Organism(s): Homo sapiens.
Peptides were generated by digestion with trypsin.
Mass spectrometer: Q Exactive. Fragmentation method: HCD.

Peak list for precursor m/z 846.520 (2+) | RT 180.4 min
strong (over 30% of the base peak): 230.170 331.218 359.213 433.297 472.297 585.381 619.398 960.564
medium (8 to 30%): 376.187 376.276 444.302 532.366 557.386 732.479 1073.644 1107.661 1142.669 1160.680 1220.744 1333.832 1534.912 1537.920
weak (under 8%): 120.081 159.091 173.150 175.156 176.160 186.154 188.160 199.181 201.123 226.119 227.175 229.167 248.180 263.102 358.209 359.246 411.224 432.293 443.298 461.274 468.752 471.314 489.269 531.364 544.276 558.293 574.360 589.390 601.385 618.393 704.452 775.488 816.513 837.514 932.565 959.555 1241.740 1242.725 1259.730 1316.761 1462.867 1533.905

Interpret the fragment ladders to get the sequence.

The precursor, m/z 846.520 with charge state 2+, has neutral mass 1691.025 Da.

y ions: C-terminus first, starting mass water plus a proton (19.018):
y1 376.276: +357.258 = K(+229.16)
y2 433.297: +57.021 = G
y3 532.366: +99.069 = V
y4 619.398: +87.032 = S
y5 732.479: +113.081 = L/I
y(n) 1107.661: +375.182 = a gap, not read here
y(n) 1220.744: +113.083 = L/I
y(n) 1333.832: +113.088 = L/I
What is left from the last y ion to MH+: 358.20 = E with the terminal +229.16

b series, reading in from the N-terminus, initial value a proton (1.007):
b1 359.213: +358.206 = E with the terminal +229.16
b2 472.297: +113.084 = L/I
b3 585.381: +113.084 = L/I
b(n) 960.564: +375.183 = a gap, not read here
b(n) 1073.644: +113.080 = L/I
b(n) 1160.680: +87.036 = S
b(n) 1316.761: +156.081 = maybe G + V; order not shown
End of the b ladder to MH+ - H2O: 357.26 = K(+229.16)

These steps get as far as (tmt)-ELL(375.183 Da)LSVGK(tmt), leaving the gaps open. Each L may be isoleucine.

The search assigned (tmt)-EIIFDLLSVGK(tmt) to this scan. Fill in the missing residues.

375.183 = FDL (calculated 375.179)
Whole peptide: calculated 1691.028 Da, measured 1691.025.

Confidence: 99%
Peaks accounted for: 359.21 -> b1; 472.30 -> b2; 230.17 -> tag ion; 433.30 -> y2; 619.40 -> y4; 585.38 -> b3; 960.56 -> b6; 331.22 -> a1; 444.30 -> a2; 1107.66 -> y8; 376.28 -> y1; 532.37 -> y3; 732.48 -> y5; 1073.64 -> b7; 1220.74 -> y9; 1142.67 -> b8-H2O; 1160.68 -> b8; 376.19 -> int. IFD; 557.39 -> a3; 1333.83 -> y10; 1241.74 -> b9-H2O; 489.27 -> int. IIFD; 932.57 -> a6; 837.51 -> p-H2O 2+; 120.08 -> imm F; 227.18 -> int. II; 263.10 -> int. FD; 601.39 -> y4-H2O; 1316.76 -> b10; 199.18 -> int. II-CO; 359.25 -> y1-NH3; 201.12 -> int. LS